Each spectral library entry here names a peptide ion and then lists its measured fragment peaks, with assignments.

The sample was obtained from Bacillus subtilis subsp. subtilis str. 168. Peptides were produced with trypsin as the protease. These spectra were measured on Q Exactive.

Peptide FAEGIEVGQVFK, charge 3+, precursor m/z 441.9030
102.055/46 [immonium E]  106.692/6
120.081/100 [immonium F]  129.103/19 [y1-H2O]
130.086/12 [y1-NH3]  134.345/5
147.113/32 [y1]  169.061/7 [int. EG-H2O]
175.120/6  177.974/6
183.113/17  186.088/46 [int. GQ]
187.072/8 [int. EG]  187.108/19
191.118/21 [a2]  201.087/6 [int. AE]
210.273/36  210.299/9
215.102/32  219.113/30 [b2]
245.637/8  258.110/12 [int. AEG]
285.157/34 [int. VGQ]  294.182/38 [y2]
304.834/8  328.189/11
393.250/23 [y3]  405.175/19 [b4]
490.264/14  578.331/63 [y5]
595.298/9  677.397/21 [y6]
788.438/6 [y7-H2O]
Conf.: 99%

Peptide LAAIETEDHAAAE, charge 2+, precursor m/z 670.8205
102.056/3 [immonium E]  102.797/2
110.072/4 [immonium H]  120.081/4
129.103/8  130.050/3 [y1-H2O]
130.087/4  138.092/2
147.113/7  148.061/17 [y1]
157.134/81 [a2]  169.460/2
175.119/10  183.113/3
185.129/100 [b2]  199.181/6
201.123/3  209.101/4 [int. HA]
211.145/8  213.085/2
215.139/3  219.097/12 [y2]
227.175/5  228.135/3
231.605/2  242.113/7
253.094/3 [int. DH]  256.136/2
256.166/69 [b3]  314.171/3 [int. AIE]
341.255/10 [a4]  342.135/3
366.146/2  369.250/4 [b4]
385.210/4 [int. AAIE]  441.617/2
444.206/2  498.231/6 [y5]
547.894/3  554.221/2
612.226/3  625.253/8
636.312/3  665.246/3
683.267/10  728.928/2
736.300/2  754.299/6
825.337/12 [y8-H2O]  843.349/13 [y8]
867.381/7  938.415/7
954.378/6 [y9-H2O]  972.400/19 [y9]
973.386/6  1085.465/7 [y10]
1114.494/2  1156.513/6 [y11]
1227.536/7  1340.676/26
Conf.: 99%